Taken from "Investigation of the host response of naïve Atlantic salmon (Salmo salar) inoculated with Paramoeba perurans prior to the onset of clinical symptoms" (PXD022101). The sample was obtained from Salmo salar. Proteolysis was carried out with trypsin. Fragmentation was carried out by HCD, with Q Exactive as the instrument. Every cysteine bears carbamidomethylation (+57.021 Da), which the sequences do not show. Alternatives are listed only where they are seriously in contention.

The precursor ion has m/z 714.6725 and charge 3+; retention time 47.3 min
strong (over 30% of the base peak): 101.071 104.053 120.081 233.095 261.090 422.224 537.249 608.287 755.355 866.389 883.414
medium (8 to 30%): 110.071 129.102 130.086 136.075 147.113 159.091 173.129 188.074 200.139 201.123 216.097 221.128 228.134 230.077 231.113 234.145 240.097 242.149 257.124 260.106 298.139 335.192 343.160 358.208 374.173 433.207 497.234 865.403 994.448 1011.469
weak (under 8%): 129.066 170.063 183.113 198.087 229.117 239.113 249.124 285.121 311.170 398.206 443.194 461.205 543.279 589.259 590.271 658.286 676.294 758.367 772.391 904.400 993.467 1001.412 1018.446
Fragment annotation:
b2	261.090
y7	755.355
y6	608.287
a2	233.095
y4	422.224
y8	883.414
imm(F)	120.081
imm(Q)	101.071
y8-NH3	866.389
y5	537.249
imm(M)	104.053
y2	234.145
y9-NH3	994.448
internal DN	230.077
y1	147.113
b3	374.173
y1-H2O	129.102
internal SQ	216.097
y9	1011.469
y3	335.192
internal LS	201.123
y8-H2O++	433.207
internal LS-CO	173.129
y8-H2O	865.403
y9-H2O++	497.234
internal LDN	343.160
internal NL-CO	200.139
internal LQ	242.149
y1-NH3	130.086
internal NL	228.134
internal QQ	257.124
y9-H2O	993.467
b8	904.400
b6-H2O	658.286
b4-H2O	443.194
internal LS-H2O	183.113
b4	461.205
b9-NH3	1001.412
b9	1018.446
internal LD	229.117
internal SQ-H2O	198.087
b6	676.294
y6-H2O	590.271
b5	589.259
Best candidate: MQ[Deamidated]LSQSLDNLQQFADSTSK, 98%
Molecular formula: C89H144N24O35S | Theoretical neutral mass: 2140.9947 Da | Explained intensity: 83% | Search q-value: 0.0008 | Precursor neutral mass: 2140.996 Da | Stretches of unproven order: M1-Q2, L7-D8